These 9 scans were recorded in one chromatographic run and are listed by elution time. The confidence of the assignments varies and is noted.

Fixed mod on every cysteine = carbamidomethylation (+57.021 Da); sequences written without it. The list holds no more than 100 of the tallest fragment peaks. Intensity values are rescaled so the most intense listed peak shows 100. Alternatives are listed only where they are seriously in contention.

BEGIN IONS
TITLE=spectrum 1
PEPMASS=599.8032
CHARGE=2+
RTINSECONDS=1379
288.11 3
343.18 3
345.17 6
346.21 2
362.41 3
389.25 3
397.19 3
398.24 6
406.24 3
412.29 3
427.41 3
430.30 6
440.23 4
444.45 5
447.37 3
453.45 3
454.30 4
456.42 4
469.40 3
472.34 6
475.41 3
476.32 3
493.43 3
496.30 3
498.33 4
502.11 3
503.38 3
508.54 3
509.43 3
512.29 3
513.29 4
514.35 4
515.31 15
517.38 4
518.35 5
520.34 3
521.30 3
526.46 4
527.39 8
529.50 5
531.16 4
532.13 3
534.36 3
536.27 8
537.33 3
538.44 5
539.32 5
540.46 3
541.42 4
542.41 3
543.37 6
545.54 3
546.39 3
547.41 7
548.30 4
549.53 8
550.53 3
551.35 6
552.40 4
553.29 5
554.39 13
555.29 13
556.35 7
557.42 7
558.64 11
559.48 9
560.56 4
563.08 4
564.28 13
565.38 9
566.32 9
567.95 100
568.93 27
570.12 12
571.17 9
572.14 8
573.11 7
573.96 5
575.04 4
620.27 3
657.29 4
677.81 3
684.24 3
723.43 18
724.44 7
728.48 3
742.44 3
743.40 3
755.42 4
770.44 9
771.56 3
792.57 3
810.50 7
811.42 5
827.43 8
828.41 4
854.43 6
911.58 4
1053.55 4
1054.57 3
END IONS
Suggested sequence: (ac)-GGMTSHAAVVAR
P(correct): 60%
Interpreted peaks:
288.11 → b3
345.17 → y3
389.25 → b4
476.32 → b5
515.31 → y5
684.24 → b7
723.43 → y7
724.44 → y7 13C
755.42 → b8
810.50 → y8
854.43 → b9
911.58 → y9

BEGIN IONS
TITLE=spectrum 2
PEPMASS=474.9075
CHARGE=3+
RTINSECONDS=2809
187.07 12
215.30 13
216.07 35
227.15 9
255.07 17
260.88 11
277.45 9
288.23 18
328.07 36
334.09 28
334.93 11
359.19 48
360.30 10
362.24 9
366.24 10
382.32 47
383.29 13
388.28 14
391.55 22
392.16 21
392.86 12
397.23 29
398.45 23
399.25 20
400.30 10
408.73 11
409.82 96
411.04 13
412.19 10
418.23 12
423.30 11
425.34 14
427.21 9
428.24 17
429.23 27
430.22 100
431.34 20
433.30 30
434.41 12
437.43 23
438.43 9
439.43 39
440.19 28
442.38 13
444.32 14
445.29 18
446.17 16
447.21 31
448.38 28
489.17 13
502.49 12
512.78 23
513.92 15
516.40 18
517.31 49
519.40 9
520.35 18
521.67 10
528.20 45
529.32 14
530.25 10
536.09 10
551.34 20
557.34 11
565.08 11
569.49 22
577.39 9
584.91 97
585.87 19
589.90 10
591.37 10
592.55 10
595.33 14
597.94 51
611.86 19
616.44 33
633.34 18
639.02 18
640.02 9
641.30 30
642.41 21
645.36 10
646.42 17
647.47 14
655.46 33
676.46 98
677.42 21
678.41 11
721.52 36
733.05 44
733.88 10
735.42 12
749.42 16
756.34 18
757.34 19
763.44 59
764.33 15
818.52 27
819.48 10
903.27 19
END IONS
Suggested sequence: (+26)-IDHKFDLMYSK
P(correct): 80%
Interpreted peaks:
227.15 → a2
255.07 → b2
392.16 → b3
397.23 → y3
516.40 → y8²⁺
520.35 → b4
528.20 → y4
529.32 → y4 13C
584.91 → y9²⁺
595.33 → b9²⁺
639.02 → b10²⁺
641.30 → y5
756.34 → y6
903.27 → y7

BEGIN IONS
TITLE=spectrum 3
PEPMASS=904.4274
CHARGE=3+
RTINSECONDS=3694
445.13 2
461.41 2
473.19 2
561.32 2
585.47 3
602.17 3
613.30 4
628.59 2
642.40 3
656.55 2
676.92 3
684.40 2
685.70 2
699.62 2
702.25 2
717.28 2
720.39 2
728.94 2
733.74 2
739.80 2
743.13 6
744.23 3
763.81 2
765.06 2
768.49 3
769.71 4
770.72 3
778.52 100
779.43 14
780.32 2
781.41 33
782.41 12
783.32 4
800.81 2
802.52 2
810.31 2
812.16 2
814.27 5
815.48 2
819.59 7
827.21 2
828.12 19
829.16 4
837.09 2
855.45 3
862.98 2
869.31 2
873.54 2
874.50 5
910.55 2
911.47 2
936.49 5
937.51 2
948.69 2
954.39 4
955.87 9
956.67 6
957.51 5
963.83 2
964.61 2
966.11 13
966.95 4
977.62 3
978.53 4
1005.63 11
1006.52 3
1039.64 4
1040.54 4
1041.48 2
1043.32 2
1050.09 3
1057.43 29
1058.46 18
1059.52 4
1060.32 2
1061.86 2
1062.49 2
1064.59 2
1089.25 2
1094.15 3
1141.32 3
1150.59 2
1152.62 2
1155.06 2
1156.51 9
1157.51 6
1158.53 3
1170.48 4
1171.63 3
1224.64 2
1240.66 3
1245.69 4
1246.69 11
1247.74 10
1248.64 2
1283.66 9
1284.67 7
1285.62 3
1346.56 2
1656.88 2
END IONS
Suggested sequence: (+26)-AYHEQLSVSEISNAVFEPASM(ox)MTK
P(correct): 40%
Runners-up: (+26)-AYHEQLSVSEISNAVFEPASMM(ox)TK (40%)
Interpreted peaks under the best match:
613.30 → y5
684.40 → y6
768.49 → b6
778.52 → b14²⁺
781.41 → y7
782.41 → y7 13C
828.12 → b15²⁺
855.45 → b7
936.49 → b8-H2O
954.39 → b8
966.11 → b17²⁺
1005.63 → b18-H2O²⁺
1050.09 → b19²⁺
1057.43 → y9
1058.46 → y9 13C
1156.51 → y10
1170.48 → b10
1171.63 → b10 13C
1283.66 → b11
1284.67 → b11 13C

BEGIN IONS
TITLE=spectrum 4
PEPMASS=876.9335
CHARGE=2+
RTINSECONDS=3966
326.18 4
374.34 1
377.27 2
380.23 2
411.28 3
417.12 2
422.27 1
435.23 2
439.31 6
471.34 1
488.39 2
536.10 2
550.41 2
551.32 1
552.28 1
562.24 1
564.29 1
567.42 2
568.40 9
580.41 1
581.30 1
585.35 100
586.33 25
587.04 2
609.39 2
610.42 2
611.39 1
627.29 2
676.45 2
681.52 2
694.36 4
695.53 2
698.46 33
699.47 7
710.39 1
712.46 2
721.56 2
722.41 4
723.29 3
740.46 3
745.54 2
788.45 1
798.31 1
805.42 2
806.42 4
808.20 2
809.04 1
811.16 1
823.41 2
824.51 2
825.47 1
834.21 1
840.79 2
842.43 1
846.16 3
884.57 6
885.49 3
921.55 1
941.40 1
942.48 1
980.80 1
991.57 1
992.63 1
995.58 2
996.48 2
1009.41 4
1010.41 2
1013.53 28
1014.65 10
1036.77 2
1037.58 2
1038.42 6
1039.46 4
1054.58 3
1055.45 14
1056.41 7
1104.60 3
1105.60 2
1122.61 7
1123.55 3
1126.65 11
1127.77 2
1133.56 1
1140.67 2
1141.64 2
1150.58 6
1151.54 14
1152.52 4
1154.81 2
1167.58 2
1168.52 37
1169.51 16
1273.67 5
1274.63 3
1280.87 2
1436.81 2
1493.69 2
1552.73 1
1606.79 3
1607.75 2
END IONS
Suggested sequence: (fo)-NSSYFIEWIPNNIK
P(correct): 60%
Runners-up: NSS(fo)YFIEWIPNNIK (15%); NS(fo)SYFIEWIPNNIK (15%)
Interpreted peaks under the best match:
568.40 → y5-NH3
585.35 → y5
586.33 → y5 13C
627.29 → b5
698.46 → y6
699.47 → y6 13C
722.41 → b6-H2O
740.46 → b6
884.57 → y7
885.49 → y7 13C
1013.53 → y8
1014.65 → y8 13C
1037.58 → b8-H2O
1038.42 → b8-NH3
1039.46 → b8-NH3 13C
1055.45 → b8
1056.41 → b8 13C
1126.65 → y9
1127.77 → y9 13C
1150.58 → b9-H2O
1151.54 → b9-NH3
1152.52 → b9-NH3 13C
1168.52 → b9
1169.51 → b9 13C
1273.67 → y10
1274.63 → y10 13C
1436.81 → y11
1606.79 → b13
1607.75 → b13 13C

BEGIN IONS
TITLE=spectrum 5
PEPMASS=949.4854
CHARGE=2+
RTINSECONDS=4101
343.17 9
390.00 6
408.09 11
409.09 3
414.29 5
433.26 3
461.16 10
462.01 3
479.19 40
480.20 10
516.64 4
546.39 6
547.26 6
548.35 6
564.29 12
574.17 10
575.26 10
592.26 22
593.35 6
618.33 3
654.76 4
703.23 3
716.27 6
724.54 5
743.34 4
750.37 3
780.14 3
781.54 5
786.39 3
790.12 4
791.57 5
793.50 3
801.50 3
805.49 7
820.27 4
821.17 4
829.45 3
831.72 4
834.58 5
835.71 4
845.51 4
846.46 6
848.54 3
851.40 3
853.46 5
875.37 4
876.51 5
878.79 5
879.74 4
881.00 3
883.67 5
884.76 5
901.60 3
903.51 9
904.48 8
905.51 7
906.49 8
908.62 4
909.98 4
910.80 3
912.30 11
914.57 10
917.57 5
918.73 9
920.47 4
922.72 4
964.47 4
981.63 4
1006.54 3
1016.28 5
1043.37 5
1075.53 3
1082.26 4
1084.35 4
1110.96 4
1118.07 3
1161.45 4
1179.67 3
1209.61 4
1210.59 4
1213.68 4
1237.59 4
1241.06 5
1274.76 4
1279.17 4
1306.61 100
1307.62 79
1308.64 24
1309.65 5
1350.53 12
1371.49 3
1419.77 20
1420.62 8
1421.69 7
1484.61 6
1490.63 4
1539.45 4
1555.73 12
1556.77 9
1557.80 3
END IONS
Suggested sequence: (fo)-HAGNALPFQEFMIAPVK
P(correct): 75%
Interpreted peaks:
343.17 → y3
408.09 → b4
409.09 → b4 13C
414.29 → y4
461.16 → b5-H2O
462.01 → b5-H2O 13C
479.19 → b5
480.20 → b5 13C
564.29 → a6
574.17 → b6-H2O
592.26 → b6
593.35 → b6 13C
805.49 → y7
964.47 → b9
1075.53 → b10-H2O
1209.61 → y10
1306.61 → y11
1307.62 → y11 13C
1419.77 → y12
1420.62 → y12 13C
1484.61 → b13
1555.73 → b14
1556.77 → b14 13C

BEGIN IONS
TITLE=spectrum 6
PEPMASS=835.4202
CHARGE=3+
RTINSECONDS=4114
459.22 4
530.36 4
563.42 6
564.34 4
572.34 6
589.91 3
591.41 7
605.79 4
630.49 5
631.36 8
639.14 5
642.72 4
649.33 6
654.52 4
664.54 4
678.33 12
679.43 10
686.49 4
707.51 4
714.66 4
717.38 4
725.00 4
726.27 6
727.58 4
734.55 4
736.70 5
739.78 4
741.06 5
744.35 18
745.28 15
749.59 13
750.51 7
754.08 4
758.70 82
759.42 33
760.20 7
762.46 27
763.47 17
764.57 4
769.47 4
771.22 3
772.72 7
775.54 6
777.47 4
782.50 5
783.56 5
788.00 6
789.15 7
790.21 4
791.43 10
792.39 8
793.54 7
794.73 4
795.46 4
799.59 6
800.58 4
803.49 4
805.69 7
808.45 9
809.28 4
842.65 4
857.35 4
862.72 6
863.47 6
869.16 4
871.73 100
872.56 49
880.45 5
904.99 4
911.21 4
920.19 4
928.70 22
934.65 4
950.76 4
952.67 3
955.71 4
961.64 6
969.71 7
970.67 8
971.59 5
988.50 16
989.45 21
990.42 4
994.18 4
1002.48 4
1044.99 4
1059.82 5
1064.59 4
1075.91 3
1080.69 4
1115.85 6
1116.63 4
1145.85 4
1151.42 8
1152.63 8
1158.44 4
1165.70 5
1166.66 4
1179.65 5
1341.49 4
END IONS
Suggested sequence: TIM(ox)DTALPEPPGISSDALDFIQR at M+1
P(correct): 90%
Bonds covered: 7 of 22
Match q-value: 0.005
Species: Trypanosoma cruzi
Order not fixed by the main ion series: T1-A6, P8-E9, P10-S14, S15-A17, F20-R23
Interpreted peaks:
459.22 → b4-H2O
563.42 → y4
631.36 → b6-H2O
649.33 → b6
678.33 → y5
744.35 → b7-H2O
749.59 → y14-H2O²⁺
758.70 → y14²⁺
762.46 → b7
763.47 → b7 13C
791.43 → y6
871.73 → y16²⁺
988.50 → b9
1064.59 → y9

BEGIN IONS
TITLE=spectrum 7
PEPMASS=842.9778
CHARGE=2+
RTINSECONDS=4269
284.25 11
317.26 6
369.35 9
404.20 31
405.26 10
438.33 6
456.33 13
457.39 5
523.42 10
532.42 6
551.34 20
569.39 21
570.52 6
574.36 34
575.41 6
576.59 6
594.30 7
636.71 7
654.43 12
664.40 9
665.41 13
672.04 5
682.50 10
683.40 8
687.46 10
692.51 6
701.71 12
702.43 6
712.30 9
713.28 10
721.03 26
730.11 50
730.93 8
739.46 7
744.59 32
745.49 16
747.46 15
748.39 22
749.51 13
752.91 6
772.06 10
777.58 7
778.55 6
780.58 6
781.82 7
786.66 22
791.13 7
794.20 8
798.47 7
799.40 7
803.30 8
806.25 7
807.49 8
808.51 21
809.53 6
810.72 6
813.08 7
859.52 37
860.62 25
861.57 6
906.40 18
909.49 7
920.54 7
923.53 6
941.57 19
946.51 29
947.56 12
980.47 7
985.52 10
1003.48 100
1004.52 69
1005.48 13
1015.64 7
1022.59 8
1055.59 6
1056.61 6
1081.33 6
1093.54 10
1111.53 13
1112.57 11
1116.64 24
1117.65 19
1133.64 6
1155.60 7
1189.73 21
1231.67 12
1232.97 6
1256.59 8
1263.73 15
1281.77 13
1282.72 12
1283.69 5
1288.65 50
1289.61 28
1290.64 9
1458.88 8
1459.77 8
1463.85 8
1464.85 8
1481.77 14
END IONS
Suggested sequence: ILGLGDLGSN(deam)GIGISIGK
P(correct): 99%
Mass error: +0.2 ppm
Bonds covered: 15 of 17
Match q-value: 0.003
Species: Trypanosoma cruzi
Order not fixed by the main ion series: G13-I14, G17-K18
Interpreted peaks:
284.25 → b3
317.26 → y3
369.35 → a4
404.20 → y4
405.26 → y4 13C
551.34 → b6-H2O
569.39 → b6
570.52 → b6 13C
574.36 → y6
575.41 → y6 13C
654.43 → a7
664.40 → b7-H2O
665.41 → b7-NH3
682.50 → b7
687.46 → y7
721.03 → y16-H2O²⁺
730.11 → y16²⁺
739.46 → b8
744.59 → y8
745.49 → y8 13C
786.66 → y17²⁺
798.47 → a9
808.51 → b9-H2O
809.53 → b9-H2O 13C
859.52 → y9
860.62 → y9 13C
923.53 → b10-H2O
941.57 → b10
946.51 → y10
947.56 → y10 13C
980.47 → b11-H2O
985.52 → y11-H2O
1003.48 → y11
1004.52 → y11 13C
1093.54 → b12-H2O
1111.53 → b12
1112.57 → b12 13C
1116.64 → y12
1117.65 → y12 13C
1231.67 → y13
1263.73 → b14-H2O
1281.77 → b14
1282.72 → b14 13C
1288.65 → y14
1289.61 → y14 13C
1458.88 → y16
1459.77 → y16 13C
1463.85 → b16-H2O
1481.77 → b16

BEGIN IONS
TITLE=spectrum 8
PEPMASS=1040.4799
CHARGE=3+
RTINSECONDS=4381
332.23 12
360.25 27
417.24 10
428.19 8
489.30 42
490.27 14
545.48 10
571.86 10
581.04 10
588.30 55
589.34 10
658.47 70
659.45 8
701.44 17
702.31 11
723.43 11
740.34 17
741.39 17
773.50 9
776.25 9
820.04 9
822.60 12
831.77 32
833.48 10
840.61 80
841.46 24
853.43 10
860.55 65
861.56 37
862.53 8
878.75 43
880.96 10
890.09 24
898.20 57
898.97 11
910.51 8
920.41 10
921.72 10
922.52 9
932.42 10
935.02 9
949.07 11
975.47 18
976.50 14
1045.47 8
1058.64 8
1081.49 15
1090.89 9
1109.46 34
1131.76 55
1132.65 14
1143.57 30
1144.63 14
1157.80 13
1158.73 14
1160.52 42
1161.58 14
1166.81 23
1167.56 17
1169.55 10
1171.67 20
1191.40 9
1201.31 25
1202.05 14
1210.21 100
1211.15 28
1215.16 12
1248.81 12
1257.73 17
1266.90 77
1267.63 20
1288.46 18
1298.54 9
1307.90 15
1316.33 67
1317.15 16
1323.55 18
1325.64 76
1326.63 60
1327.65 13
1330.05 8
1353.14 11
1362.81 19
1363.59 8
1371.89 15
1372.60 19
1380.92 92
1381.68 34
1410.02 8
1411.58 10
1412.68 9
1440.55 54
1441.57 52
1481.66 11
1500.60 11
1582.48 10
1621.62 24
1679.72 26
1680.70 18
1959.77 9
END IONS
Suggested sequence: (+26)-FWEVISDEHGVDPTGTYQGDSDLQLER
P(correct): 85%
Mass error: +0.7 ppm
Bonds covered: 18 of 26
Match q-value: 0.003
Order not fixed by the main ion series: F1-W2, E8-H9, G10-V11, P13-T14, G15-T16, Q18-G19, L25-R27
Interpreted peaks:
332.23 → a2
360.25 → b2
417.24 → y3
489.30 → b3
490.27 → b3 13C
545.48 → y4
581.04 → y10²⁺
588.30 → b4
589.34 → b4 13C
658.47 → y5
659.45 → y5 13C
701.44 → b5
773.50 → y6
820.04 → b14²⁺
840.61 → y15²⁺
860.55 → y7
861.56 → y7 13C
890.09 → b16-H2O²⁺
898.20 → y16²⁺
975.47 → y8
976.50 → y8 13C
1109.46 → y20²⁺
1143.57 → y10-NH3
1144.63 → y10-NH3 13C
1160.52 → y10
1161.58 → y10 13C
1166.81 → y21²⁺
1169.55 → b9
1210.21 → y22²⁺
1266.90 → y23²⁺
1288.46 → b23²⁺
1316.33 → y24²⁺
1323.55 → y11
1325.64 → b11
1326.63 → b11 13C
1380.92 → y25²⁺
1440.55 → b12
1441.57 → b12 13C
1481.66 → y13
1679.72 → y15
1680.70 → y15 13C
1959.77 → b17

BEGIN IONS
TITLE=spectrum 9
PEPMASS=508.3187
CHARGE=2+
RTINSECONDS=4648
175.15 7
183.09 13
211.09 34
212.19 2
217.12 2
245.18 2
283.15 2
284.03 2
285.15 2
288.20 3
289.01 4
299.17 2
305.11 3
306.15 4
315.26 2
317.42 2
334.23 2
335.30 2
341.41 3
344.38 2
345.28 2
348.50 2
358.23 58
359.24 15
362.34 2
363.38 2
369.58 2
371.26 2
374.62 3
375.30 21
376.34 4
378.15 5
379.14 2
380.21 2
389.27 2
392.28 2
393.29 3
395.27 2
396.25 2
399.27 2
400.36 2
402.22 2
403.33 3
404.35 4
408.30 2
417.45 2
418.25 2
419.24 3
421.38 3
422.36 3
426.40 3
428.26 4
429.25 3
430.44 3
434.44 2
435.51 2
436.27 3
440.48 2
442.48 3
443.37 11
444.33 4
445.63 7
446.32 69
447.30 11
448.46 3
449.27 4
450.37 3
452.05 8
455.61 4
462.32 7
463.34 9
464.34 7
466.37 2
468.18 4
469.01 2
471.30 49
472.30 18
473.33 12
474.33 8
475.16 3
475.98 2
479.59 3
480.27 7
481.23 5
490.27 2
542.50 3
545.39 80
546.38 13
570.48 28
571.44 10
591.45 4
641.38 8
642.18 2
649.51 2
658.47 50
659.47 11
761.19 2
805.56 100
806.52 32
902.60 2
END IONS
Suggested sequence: unidentified

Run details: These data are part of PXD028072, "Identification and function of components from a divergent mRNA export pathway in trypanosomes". The sample was prepared from Trypanosoma cruzi Dm28c. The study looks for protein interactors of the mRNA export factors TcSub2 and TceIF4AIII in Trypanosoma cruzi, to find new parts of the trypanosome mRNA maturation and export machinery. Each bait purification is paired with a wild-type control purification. Recorded for this sample: strain: Dm28c; genotype: wild type. Proteolysis: trypsin. MS used: LTQ Orbitrap XL ETD. Fragment masses are of low resolution, good to about 0.5 m/z.